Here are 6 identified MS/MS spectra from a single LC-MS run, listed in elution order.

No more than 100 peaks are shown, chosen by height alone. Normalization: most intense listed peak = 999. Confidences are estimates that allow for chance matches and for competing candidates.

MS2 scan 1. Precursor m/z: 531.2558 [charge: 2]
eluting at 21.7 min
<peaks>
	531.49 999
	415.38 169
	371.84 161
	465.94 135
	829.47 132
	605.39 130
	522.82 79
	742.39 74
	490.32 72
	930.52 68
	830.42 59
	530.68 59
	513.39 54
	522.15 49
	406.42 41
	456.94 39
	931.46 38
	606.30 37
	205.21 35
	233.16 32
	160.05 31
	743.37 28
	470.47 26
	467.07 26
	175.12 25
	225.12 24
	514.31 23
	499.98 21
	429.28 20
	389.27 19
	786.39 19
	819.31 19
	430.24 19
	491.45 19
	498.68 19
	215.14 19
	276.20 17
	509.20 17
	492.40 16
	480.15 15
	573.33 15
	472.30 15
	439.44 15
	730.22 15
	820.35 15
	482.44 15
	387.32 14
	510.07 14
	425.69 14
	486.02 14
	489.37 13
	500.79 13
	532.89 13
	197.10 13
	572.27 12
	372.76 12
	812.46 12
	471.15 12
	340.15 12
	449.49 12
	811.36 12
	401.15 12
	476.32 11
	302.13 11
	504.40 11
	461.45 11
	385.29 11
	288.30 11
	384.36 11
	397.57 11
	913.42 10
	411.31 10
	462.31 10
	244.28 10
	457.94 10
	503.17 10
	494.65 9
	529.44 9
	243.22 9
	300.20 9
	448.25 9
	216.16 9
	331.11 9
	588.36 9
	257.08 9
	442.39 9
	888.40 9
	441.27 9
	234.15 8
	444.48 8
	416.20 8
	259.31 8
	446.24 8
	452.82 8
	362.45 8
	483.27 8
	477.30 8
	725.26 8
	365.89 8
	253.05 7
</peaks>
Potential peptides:
1) MTSHDTITR [confident, 99%]
Mods: none
Precursor mass error: -0.1 ppm
Neutral mass: 1060.497 Da
Residues whose order the peaks leave open: none
Peaks accounted for: y1 at 175.12 | a2 at 205.21 | b2-H2O at 215.14 | b2 at 233.16 | y2 at 276.20 | b3-H2O at 302.13 | y6^2+ at 371.84 | y3 at 389.27 | y7^2+ at 415.38 | y8^2+ at 465.94 | y4-H2O at 472.30 | y4 at 490.32 | y4 iso1 at 491.45 | precursor-H2O^2+ at 522.15 | b5 at 572.27 | y5-NH3 at 588.36 | y5 at 605.39 | y5 iso1 at 606.30 | y6 at 742.39 | y6 iso1 at 743.37 | b7 at 786.39 | y7-H2O at 811.36 | y7-NH3 at 812.46 | y7 at 829.47 | y7 iso1 at 830.42 | y8 at 930.52 | y8 iso1 at 931.46

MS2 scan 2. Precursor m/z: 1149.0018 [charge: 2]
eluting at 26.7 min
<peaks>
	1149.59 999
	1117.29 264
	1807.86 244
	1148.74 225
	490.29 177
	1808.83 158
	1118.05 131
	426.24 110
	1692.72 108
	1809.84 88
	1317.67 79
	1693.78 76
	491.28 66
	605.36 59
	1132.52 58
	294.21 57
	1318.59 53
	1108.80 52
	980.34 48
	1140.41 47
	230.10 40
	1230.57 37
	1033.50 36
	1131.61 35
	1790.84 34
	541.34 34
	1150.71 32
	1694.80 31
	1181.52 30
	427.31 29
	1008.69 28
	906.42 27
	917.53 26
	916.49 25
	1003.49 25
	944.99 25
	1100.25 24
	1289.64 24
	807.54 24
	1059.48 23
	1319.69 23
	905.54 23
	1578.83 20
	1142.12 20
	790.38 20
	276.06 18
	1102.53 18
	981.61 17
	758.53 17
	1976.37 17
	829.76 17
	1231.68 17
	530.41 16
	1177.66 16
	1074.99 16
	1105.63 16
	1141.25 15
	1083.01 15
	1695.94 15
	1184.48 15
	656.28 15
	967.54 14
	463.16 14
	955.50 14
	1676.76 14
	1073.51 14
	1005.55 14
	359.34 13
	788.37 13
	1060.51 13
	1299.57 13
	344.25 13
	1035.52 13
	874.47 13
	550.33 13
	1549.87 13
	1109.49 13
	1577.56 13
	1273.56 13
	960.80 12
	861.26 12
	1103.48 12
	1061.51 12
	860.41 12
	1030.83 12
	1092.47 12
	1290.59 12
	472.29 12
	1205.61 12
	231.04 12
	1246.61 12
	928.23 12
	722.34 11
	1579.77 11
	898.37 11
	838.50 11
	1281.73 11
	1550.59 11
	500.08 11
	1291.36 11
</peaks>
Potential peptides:
1) DAISESDRNNQSPYDDPVM[+15.9949]K [confident, 99%]
Mods: oxidation on M19
Precursor mass error: -1.0 ppm
Neutral mass: 2295.989 Da
Residues whose order the peaks leave open: D1-S6, P13-D15, P17-V18, M19-K20
Peaks accounted for: y2 at 294.21 | a4 at 359.34 | y4-H2O at 472.29 | y4 at 490.29 | y4 iso1 at 491.28 | y5 at 605.36 | y13^2+ at 790.38 | b8 at 874.47 | y8 at 980.34 | b10 at 1102.53 | b10 iso1 at 1103.48 | y10-H2O at 1177.66 | b11 at 1230.57 | b11 iso1 at 1231.68 | a12 at 1289.64 | b12-H2O at 1299.57 | b12 at 1317.67 | b12 iso1 at 1318.59 | y14-H2O at 1676.76 | b15 at 1692.72 | b15 iso1 at 1693.78 | y14 at 1694.80 | y14 iso1 at 1695.94 | b16-NH3 at 1790.84 | b16 at 1807.86 | b16 iso1 at 1808.83

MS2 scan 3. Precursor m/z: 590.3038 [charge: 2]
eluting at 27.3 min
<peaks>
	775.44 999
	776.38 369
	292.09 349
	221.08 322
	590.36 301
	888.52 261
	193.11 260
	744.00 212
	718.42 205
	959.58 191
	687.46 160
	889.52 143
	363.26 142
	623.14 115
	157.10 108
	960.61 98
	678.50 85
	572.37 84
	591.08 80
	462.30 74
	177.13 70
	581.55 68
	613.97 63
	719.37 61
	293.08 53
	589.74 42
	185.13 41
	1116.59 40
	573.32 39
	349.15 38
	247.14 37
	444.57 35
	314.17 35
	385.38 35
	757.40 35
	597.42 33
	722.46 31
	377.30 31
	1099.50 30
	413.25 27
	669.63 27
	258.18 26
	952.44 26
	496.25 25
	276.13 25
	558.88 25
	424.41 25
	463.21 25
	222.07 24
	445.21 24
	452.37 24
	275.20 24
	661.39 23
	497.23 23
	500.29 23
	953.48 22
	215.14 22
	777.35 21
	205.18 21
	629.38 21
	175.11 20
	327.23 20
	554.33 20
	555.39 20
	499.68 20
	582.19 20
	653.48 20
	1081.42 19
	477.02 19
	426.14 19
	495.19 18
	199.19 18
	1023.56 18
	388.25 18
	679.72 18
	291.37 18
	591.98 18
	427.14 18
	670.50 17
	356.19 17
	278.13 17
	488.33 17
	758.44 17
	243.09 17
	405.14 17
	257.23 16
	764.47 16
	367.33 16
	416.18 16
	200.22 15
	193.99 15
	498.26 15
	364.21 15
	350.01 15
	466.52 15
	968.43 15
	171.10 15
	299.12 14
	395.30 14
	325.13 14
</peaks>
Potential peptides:
1) GYAIGGAQVSEK [confident, 99%]
Mods: none
Precursor mass error: -0.1 ppm
Neutral mass: 1178.593 Da
Residues whose order the peaks leave open: G1-Y2, A7-V9, E11-K12
Peaks accounted for: a2 at 193.11 | b2 at 221.08 | y2-H2O at 258.18 | y2 at 276.13 | b3 at 292.09 | y3 at 363.26 | y3 iso1 at 364.21 | a4 at 377.30 | b7-H2O or y5-H2O at 572.37 | y6 at 661.39 | y7 or b8 at 718.42 | y8-H2O at 757.40 | y8 at 775.44 | y8 iso1 at 776.38 | y9 at 888.52 | y9 iso1 at 889.52 | y10 at 959.58 | y10 iso1 at 960.61

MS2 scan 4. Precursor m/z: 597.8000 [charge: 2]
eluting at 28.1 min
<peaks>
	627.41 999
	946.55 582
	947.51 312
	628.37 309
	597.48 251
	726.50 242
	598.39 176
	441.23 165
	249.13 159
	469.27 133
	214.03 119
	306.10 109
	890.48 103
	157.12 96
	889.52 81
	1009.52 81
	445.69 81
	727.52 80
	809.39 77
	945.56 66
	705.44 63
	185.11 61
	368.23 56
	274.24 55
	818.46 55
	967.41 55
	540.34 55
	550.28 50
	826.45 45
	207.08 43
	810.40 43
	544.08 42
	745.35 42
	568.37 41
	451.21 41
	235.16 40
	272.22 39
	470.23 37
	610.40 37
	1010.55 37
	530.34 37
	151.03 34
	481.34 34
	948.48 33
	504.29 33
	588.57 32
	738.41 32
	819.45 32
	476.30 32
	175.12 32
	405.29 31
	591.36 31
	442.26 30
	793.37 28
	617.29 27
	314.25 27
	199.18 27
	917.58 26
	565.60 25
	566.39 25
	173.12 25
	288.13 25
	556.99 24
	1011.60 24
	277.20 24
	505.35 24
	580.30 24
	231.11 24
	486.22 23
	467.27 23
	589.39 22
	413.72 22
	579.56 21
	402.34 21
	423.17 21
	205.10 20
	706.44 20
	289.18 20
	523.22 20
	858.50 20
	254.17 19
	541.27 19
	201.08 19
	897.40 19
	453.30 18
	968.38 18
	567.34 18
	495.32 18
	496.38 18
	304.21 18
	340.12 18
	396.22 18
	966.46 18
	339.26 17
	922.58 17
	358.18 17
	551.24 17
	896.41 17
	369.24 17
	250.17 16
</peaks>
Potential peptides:
1) TM[+15.9949]GYVPGAINR [confident, 99%]
Mods: oxidation on M2
Precursor mass error: -0.7 ppm
Neutral mass: 1193.585 Da
Residues whose order the peaks leave open: T1-M2, G7-A8, I9-N10
Peaks accounted for: y1-H2O at 157.12 | y1 at 175.12 | b2-H2O at 231.11 | b2 at 249.13 | y2-NH3 at 272.22 | b3-H2O at 288.13 | b3 at 306.10 | y3 at 402.34 | a4 at 441.23 | y8^2+ at 445.69 | b4-H2O at 451.21 | b4 at 469.27 | b4 iso1 at 470.23 | y5 at 530.34 | b5-H2O at 550.28 | b5-H2O iso1 at 551.24 | b5 at 568.37 | y6-NH3 at 610.40 | y6 at 627.41 | y6 iso1 at 628.37 | y7 at 726.50 | y7 iso1 at 727.52 | b8 at 793.37 | y8 at 889.52 | y9 at 946.55 | y9 iso1 at 947.51

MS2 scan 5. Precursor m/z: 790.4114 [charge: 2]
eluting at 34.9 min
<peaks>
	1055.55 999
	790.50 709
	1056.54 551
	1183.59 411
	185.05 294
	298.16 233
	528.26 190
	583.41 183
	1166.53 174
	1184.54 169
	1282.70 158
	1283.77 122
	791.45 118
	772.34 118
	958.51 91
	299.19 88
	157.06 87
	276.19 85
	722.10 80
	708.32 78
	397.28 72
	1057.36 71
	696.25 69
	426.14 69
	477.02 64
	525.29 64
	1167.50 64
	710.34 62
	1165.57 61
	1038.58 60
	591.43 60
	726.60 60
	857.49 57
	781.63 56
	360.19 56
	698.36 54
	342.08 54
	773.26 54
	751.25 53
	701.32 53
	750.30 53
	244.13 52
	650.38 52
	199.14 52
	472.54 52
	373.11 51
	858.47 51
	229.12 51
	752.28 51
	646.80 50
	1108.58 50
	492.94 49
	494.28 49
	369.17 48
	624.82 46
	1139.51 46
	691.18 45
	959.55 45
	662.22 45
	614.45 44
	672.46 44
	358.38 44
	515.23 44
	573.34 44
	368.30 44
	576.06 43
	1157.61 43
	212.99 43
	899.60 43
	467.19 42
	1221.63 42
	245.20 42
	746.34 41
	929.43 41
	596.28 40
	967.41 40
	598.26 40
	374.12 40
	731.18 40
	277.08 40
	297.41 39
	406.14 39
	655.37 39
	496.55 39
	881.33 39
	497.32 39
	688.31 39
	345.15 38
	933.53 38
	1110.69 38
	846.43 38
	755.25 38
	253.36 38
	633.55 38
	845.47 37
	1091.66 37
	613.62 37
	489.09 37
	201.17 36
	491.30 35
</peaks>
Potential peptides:
1) ALIVQPTFNEYER [confident, 99%]
Mods: none
Precursor mass error: +2.6 ppm
Neutral mass: 1578.808 Da
Residues whose order the peaks leave open: A1-L2, Y11-R13
Peaks accounted for: y1-H2O or a2 at 157.06 | b2 at 185.05 | b3 at 298.16 | b4 at 397.28 | y3 at 467.19 | b5 at 525.29 | y8^2+ at 528.26 | y9-H2O^2+ at 583.41 | y4 at 596.28 | y5 at 710.34 | y6 at 857.49 | y7 at 958.51 | y7 iso1 at 959.55 | y8 at 1055.55 | y8 iso1 at 1056.54 | y9-H2O at 1165.57 | y9-NH3 at 1166.53 | y9-NH3 iso1 at 1167.50 | y9 at 1183.59 | y9 iso1 at 1184.54 | y10 at 1282.70 | y10 iso1 at 1283.77

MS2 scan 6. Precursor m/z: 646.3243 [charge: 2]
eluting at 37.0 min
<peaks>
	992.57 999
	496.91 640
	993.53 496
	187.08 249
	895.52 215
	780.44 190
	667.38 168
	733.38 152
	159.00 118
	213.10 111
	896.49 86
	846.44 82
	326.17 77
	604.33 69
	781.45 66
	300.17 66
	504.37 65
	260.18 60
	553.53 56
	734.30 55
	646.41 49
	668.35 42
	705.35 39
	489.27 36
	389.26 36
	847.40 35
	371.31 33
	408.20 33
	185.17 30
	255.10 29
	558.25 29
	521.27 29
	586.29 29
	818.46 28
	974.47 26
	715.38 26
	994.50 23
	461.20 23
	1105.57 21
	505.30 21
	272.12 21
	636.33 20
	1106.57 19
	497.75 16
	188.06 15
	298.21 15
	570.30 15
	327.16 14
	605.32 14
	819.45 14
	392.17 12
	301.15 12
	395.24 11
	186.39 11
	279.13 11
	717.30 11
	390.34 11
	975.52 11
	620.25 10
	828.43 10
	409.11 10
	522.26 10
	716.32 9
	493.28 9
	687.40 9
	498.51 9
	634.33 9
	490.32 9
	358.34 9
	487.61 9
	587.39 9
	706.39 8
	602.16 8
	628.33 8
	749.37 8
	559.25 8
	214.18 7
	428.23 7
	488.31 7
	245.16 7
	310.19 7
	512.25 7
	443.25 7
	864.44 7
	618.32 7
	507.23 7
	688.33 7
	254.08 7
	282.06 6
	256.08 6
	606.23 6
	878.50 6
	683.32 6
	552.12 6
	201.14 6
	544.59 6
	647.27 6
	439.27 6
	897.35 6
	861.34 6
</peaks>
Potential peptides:
1) DALPDIYDEIK [confident, 99%]
Mods: none
Precursor mass error: -0.2 ppm
Neutral mass: 1290.634 Da
Residues whose order the peaks leave open: D1-A2, I10-K11
Peaks accounted for: a2 at 159.00 | b2 at 187.08 | y2 at 260.18 | a3 at 272.12 | b3 at 300.17 | y3-H2O at 371.31 | y3 at 389.26 | y3 iso1 at 390.34 | y8^2+ at 496.91 | y4 at 504.37 | y4 iso1 at 505.30 | y9^2+ at 553.53 | y5 at 667.38 | y5 iso1 at 668.35 | y6 at 780.44 | y6 iso1 at 781.45 | y7 at 895.52 | y7 iso1 at 896.49 | y8-H2O at 974.47 | y8 at 992.57 | y8 iso1 at 993.53 | y9 at 1105.57 | y9 iso1 at 1106.57

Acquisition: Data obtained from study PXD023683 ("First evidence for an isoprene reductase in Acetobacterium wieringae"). The sample: organism: enrichment culture (Acetobacterium wieringae and Comamonas sp.); material: cells; medium: H2/bicarbonate minimal medium; treatment: isoprene; time: 10 days. Digestion of the proteins employed trypsin. These are HCD spectra acquired on Orbitrap Fusion Lumos. Fragment masses are of low resolution, good to about 0.5 m/z.